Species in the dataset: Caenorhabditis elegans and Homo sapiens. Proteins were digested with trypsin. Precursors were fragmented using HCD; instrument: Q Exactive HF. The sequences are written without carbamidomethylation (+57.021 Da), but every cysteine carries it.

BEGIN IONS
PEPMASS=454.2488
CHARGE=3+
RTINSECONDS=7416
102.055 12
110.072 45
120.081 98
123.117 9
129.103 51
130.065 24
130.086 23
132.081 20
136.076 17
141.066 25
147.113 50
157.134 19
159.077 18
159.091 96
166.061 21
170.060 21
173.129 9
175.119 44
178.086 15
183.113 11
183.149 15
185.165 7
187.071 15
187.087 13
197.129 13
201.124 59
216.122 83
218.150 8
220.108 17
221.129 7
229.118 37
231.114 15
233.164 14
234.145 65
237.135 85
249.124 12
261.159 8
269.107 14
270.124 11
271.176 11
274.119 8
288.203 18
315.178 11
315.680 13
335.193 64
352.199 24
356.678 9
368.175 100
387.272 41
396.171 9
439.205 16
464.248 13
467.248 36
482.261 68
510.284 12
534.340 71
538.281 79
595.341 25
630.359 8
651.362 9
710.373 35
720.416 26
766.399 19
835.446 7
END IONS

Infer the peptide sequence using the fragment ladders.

With m/z 454.2488 and charge 3+, the precursor has a neutral mass of 1359.725 Da.

Reading from the C-terminal end, the y series starts at water plus a proton (19.018):
y1 147.113: +128.095 = K
y2 234.145: +87.032 = S
y3 335.193: +101.048 = T
y4 482.261: +147.068 = F
y5 595.341: +113.080 = L/I
y6 710.373: +115.032 = D
Gap from the last y ion to MH+: 650.36 = an unread stretch

b ladder as read from the N-terminus, with a proton (1.007) as the base:
b2 237.135: +236.128 = a gap that could be H + V
b3 368.175: +131.040 = M
b4 467.248: +99.073 = V
b5 538.281: +71.033 = A
b6 651.362: +113.081 = L/I
b7 766.399: +115.037 = D

Putting the steps together: (236.128 Da)MVALDLFTSK. This is not a full sequence. L = Leu or Ile.

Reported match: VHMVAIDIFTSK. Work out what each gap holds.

Gap 236.128 -> VH (236.127)
Peptide mass: 1359.722 Da (calculated).

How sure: 0.99
What each peak is: 368.18: b3, 120.08: immonium F, 237.14: b2, 538.28: b5, 482.26: y4, 234.15: y2, 335.19: y3, 201.12: internal ID-CO, 129.10: y1-H2O, 147.11: y1, 110.07: immonium H, 229.12: internal ID, 467.25: b4, 710.37: y6, 595.34: y5, 130.09: y1-NH3, 766.40: b7, 231.11: internal FT-H2O, 269.11: internal HM, 233.16: internal IF-CO, 464.25: y4-H2O, 510.28: a5, 249.12: internal FT, 651.36: b6, 261.16: internal IF, 221.13: internal FT-CO